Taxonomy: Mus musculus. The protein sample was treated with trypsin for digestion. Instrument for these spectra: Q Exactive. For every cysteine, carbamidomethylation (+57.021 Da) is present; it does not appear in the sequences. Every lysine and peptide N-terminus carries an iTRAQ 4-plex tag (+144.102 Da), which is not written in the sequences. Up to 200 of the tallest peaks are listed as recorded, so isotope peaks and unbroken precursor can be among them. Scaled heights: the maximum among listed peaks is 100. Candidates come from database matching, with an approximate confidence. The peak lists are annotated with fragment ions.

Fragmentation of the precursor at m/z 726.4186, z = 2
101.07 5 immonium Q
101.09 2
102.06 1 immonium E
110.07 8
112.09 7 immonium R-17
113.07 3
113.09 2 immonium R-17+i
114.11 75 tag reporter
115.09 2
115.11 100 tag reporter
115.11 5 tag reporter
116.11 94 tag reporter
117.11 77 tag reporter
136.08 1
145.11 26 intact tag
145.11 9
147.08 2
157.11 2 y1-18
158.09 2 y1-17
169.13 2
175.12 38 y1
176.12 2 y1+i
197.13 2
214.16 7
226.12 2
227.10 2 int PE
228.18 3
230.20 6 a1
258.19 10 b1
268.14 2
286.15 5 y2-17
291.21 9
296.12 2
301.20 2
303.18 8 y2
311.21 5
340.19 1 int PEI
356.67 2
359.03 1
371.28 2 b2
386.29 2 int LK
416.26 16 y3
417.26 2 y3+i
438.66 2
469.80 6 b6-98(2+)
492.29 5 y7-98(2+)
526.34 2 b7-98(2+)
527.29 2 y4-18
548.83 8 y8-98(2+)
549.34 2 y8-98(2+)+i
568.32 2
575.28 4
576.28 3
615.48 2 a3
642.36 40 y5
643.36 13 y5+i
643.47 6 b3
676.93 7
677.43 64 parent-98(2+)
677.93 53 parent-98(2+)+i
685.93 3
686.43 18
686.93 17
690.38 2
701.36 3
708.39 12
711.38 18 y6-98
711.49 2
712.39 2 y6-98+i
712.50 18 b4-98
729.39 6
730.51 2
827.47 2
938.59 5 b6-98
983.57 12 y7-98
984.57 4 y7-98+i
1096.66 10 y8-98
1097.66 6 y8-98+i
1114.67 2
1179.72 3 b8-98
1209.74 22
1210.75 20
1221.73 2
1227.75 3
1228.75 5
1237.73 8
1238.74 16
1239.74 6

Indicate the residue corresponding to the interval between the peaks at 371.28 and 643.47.
Subtraction gives 272.19, which matches the residue mass of lysine (K) with an iTRAQ 4-plex tag (272.20).

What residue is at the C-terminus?
R, that is, arginine.

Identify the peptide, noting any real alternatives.
ILKS(ph)PEIQR
Conf.: near certain
Runners-up: none found

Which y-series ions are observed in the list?
y1, y2, y3 and y5.

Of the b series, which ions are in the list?
b1, b2 and b3.